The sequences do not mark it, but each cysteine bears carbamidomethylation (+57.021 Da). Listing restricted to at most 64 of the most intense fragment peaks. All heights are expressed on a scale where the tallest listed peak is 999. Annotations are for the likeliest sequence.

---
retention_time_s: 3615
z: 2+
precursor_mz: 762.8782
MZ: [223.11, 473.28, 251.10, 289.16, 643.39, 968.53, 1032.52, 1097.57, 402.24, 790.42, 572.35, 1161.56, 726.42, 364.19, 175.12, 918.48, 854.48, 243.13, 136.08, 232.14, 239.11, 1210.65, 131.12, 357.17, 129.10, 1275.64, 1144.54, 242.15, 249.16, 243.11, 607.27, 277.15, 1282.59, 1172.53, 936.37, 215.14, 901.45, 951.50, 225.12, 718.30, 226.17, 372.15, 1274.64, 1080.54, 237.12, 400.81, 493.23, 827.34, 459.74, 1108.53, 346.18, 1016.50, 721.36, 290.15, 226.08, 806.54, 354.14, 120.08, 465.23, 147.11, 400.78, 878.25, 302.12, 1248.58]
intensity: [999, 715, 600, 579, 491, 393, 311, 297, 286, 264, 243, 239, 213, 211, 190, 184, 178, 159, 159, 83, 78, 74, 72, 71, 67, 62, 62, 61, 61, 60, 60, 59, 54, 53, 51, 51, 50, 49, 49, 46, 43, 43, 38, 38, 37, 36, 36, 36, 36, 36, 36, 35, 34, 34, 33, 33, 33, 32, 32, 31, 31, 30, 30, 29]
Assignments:
- y1 +R, 175.12
- y2 +G, 232.14
- y3 +G, 289.16
- y4 +L, 402.24
- y5 +A, 473.28
- y6 +V, 572.35
- y7 +A, 643.39
- y8 +M[+15.9949], 790.42
- y9 +Q, 918.48
- y9^2+, 459.74
- y10 +N, 1032.52
- y11 +E, 1161.56
- y12 +L, 1274.64
- b2 +SY, 251.10
- b3 +L, 364.19
- b4 +E, 493.23
- b5 +N, 607.27
- y8-CH4SO, 726.42
- y9-CH4SO, 854.48
- y9-NH3, 901.45
- y10-CH4SO, 968.53
- y11-CH4SO, 1097.57
- y11-NH3, 1144.54
- y12-CH4SO, 1210.65
- b3-H2O, 346.18
- b6-NH3, 718.30
- b8-NH3, 936.37
- a2, 223.11
- a4, 465.23
- int(LE-CO), 215.14
- int(LE-H2O), 225.12
- int(AVA), 242.15
- int(NQ), 243.11
- int(LE), 243.13
- int(YL-CO), 249.16
- int(YL), 277.15
- int(ENQ-H2O), 354.14
- int(LEN), 357.17
- int(ENQ), 372.15
- immonium Y, 136.08
Sequence: SYLENQM[+15.9949]AVALGGR
Assignment confidence: very high, 99%
Also possible: none found
Mods: oxidation on M7
Calculated monoisotopic mass: 1523.7402 Da
Matched intensity: 89%
Bond coverage: 12 of 13
Residues the ladder does not order: S1-Y2

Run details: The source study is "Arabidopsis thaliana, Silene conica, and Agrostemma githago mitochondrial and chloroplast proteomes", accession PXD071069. Conditions of this sample: organism: Arabidopsis thaliana; strain: Col-0; material: purified chloroplasts from rosette leaves; time: about 9 weeks after sowing; medium: potting mix, short day (10 h light); extract: PreOmics iST lysis, S-trap tryptic digest. The enzyme used for digestion was trypsin. Mass spectrometer Q Exactive HF, fragmentation HCD.